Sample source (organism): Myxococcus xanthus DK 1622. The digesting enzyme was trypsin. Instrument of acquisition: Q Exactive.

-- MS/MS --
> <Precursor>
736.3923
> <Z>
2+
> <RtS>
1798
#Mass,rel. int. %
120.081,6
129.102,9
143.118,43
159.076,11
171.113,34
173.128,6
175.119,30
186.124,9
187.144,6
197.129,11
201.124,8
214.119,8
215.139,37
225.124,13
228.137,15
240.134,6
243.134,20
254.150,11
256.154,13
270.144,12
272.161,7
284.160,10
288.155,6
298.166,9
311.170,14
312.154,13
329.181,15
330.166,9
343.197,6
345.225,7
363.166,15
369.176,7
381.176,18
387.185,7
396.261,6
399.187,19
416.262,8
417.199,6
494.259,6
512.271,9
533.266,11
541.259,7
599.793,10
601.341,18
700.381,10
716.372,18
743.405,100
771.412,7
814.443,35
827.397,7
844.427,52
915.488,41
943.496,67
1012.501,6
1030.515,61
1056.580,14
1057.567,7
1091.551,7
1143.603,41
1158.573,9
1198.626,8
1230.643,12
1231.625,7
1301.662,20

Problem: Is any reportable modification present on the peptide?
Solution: No reportable modification.

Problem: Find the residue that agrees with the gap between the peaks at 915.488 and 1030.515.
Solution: The observed gap, 115.027, agrees with the residue mass of aspartate (D), 115.027.

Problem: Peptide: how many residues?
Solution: 15 amino acid residues.

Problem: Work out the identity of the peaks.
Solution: 143.118 is a2; 159.076 is internal-GT; 171.113 is b2; 175.119 is y1; 187.144 is internal-TL-CO; 197.129 is internal-TL-H2O; 215.139 is internal-TL; 228.137 is b3; 254.150 is internal-GTL-H2O; 270.144 is internal-TAP; 272.161 is internal-GTL; 311.170 is b4-H2O; 312.154 is internal-TLD-H2O; 329.181 is b4; 330.166 is internal-TLD; 343.197 is internal-LGAT; 387.185 is internal-GTLD; 533.266 is y5; 743.405 is y7; 814.443 is y8; 915.488 is y9; 1012.501 is y10-H2O; 1030.515 is y10; 1143.603 is y11; 1301.662 is y13

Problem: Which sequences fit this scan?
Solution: AVGTLDTAPLGATER
Certainty: secure

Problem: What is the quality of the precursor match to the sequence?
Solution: A theoretical m/z of 736.3912 puts the error at +1.5 ppm.